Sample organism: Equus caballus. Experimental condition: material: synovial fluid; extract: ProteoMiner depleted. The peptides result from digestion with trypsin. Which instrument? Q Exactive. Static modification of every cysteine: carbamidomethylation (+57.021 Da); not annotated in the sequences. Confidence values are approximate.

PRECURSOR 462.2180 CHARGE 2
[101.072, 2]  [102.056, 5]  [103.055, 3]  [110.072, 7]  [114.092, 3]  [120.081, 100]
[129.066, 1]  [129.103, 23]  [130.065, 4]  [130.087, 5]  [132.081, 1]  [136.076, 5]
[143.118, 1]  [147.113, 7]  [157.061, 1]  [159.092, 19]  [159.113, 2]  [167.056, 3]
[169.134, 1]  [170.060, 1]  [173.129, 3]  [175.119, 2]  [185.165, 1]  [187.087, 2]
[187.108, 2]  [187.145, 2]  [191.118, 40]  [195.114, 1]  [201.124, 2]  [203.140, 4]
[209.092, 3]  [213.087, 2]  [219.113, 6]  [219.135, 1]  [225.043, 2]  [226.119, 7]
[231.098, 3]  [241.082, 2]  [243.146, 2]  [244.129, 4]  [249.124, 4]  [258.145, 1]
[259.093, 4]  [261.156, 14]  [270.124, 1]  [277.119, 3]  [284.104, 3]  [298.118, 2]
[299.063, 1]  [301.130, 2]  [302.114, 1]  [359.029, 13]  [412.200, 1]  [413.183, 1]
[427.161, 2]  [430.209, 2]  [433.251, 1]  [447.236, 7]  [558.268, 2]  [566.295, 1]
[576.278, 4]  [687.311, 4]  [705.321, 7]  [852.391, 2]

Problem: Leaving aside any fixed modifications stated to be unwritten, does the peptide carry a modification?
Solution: No modification to report.

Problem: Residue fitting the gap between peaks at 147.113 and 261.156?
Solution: Delta = 114.043; match: asparagine (N) (residue mass 114.043).

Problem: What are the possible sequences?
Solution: AFEEWNK [firm]

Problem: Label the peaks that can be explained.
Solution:
- 102.056: imm(E)
- 120.081: imm(F)
- 129.103: y1-H2O
- 130.087: y1-NH3
- 147.113: y1
- 159.092: imm(W)
- 191.118: a2
- 219.113: b2
- 231.098: EE-CO internal
- 241.082: EE-H2O internal
- 243.146: y2-H2O
- 244.129: y2-NH3
- 249.124: FE-CO internal
- 259.093: EE internal
- 261.156: y2
- 277.119: FE internal
- 301.130: WN internal
- 430.209: y3-NH3
- 447.236: y3
- 558.268: y4-H2O
- 576.278: y4
- 687.311: y5-H2O
- 705.321: y5
- 852.391: y6

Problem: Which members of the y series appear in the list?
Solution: y1, y2, y3, y4, y5 and y6.

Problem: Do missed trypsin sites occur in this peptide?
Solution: Missed cleavages: none.

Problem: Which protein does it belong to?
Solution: 6-phosphogluconate dehydrogenase, decarboxylating (PGD, A0A9L0TPP8), residues 276 to 282.

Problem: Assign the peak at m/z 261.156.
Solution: The peak at m/z 261.156 comes from y2, that is, the last 2 residues (NK), charge 1+.